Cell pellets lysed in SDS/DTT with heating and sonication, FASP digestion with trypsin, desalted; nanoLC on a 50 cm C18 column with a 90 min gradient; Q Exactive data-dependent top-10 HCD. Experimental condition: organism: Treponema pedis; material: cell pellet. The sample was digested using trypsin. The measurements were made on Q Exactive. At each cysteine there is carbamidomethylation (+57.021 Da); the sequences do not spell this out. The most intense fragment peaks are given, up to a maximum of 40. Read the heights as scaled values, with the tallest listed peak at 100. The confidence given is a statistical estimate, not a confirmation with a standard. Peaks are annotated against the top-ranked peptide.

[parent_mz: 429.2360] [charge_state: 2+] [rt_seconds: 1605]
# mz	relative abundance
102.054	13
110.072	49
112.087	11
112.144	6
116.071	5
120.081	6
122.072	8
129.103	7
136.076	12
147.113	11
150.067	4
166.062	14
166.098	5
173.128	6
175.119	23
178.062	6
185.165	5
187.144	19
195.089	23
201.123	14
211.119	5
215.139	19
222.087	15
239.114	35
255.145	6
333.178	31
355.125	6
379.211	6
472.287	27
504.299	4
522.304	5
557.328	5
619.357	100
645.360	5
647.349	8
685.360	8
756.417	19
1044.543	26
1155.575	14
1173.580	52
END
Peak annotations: y1 (116.071); y4 (472.287); y5 (619.357); y6 (756.417); b2 (239.114); y2-NH3 (255.145); a2 (211.119); H immonium (110.072); R-NH3 immonium (112.087); F immonium (120.081)
Possible sequences:
1. THFTVRP: near certain, 98%
Mods: none
Molecular formula: C39H60N12O10
Theoretical neutral mass: 856.4555 Da
Precursor error: +2.2 ppm
Matched intensity: 41%
Cleavages seen: 4 of 6
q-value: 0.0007
Neutral mass: 856.457 Da